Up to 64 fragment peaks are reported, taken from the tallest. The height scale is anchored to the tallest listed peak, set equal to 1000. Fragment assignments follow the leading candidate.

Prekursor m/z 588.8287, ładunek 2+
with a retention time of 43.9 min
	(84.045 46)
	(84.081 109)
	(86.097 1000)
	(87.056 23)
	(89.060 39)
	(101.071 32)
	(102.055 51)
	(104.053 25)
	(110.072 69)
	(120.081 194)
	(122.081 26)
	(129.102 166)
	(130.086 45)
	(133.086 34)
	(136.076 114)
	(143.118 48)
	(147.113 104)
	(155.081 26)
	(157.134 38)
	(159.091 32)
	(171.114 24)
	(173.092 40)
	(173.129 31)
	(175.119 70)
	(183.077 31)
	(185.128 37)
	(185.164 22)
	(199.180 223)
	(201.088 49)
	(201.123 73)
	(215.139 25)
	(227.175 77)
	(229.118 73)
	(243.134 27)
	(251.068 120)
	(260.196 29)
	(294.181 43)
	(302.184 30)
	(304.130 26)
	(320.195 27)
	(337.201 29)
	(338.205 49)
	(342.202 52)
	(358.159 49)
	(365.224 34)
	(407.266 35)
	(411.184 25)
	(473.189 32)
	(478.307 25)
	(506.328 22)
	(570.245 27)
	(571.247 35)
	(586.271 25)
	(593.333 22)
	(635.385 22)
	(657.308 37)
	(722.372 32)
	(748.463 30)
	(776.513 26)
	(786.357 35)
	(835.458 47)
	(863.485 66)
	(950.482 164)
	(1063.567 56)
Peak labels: immonium E-H2O 84.05, immonium K-NH3 84.08, immonium L/I 86.10, immonium E 102.06, immonium F 120.08, y1-H2O 129.10, y1-NH3 130.09, y1 147.11, internal LA-CO 157.13, internal LA 185.13, a2 199.18, internal LD-CO 201.12, internal LE-CO 215.14, b2 227.18, internal LD 229.12, internal LE 243.13, y2 294.18, b3 342.20, internal DLE 358.16, internal DLED 473.19, y4 478.31, y5 593.33, y6 722.37, y7 835.46, y8 950.48, y9 1063.57
Leading candidate: ILDLEDLAFK
Confidence in the match: 99%
Other contenders: none
Mods: none
Formula: C55H89N11O17
Backbone bonds with an ion: 8 of 9
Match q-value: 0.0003
Neutral mass: 1175.643 Da

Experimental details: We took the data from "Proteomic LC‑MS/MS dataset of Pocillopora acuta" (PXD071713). The sample was prepared from Pocillopora acuta. Recorded for this sample: material: whole larvae (pool of 10); time: planula larva. Protease: trypsin. The measurements used Q Exactive HF as the mass spectrometer and HCD for fragmentation.